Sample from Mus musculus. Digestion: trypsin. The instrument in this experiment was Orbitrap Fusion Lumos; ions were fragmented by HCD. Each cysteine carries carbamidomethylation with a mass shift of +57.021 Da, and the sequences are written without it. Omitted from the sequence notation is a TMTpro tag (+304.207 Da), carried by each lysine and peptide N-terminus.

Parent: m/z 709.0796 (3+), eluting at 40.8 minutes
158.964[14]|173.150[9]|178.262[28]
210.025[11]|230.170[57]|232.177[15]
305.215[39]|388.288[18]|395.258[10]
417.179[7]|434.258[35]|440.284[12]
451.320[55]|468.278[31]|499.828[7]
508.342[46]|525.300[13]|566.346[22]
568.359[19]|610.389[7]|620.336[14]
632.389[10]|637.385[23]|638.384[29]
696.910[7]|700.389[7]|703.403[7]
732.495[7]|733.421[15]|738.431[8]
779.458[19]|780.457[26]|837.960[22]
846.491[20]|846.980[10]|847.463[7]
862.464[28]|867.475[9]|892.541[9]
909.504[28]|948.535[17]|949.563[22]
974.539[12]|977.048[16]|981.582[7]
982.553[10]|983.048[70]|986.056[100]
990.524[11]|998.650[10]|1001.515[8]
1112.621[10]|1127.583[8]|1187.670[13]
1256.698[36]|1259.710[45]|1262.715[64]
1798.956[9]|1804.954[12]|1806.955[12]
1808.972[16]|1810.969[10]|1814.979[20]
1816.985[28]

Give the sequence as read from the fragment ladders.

Taking the precursor at m/z 709.0796 with its charge of 3+, we get a neutral mass of 2124.217 Da.

The y ions, taken from the C-terminus, build up from water plus a proton (19.018):
y1 451.320: +432.302 = K(+304.21)
y2 566.346: +115.026 = D
y3 998.650: +432.304 = K(+304.21)
Remainder from the last y ion to MH+: 1126.57 = unidentified residues

Starting from a proton (1.007), the b series reads from the N-terminus:
b1 434.258: +433.251 = E with the terminal +304.21
b2 620.336: +186.078 = W
b3 733.421: +113.085 = L/I
b4 862.464: +129.043 = E
b5 990.524: +128.060 = Q
b6 1127.583: +137.059 = H
MH+ minus water minus the last b ion: 979.63 = unidentified residues

For the matched peptide, EWLEQHKDK, the calculated mass is 2124.215 Da. The ladders do not distinguish L from I.

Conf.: very strong
Annotated peaks:
451.320	y1
566.346	y2
998.650	y3
499.828	y3^2
568.359	y4^2
632.389	y5^2
696.910	y6^2
846.491	y8^2
434.258	b1
620.336	b2
733.421	b3
862.464	b4
990.524	b5
1127.583	b6
837.960	b8^2
703.403	prec-NH3^3
305.215	intact tag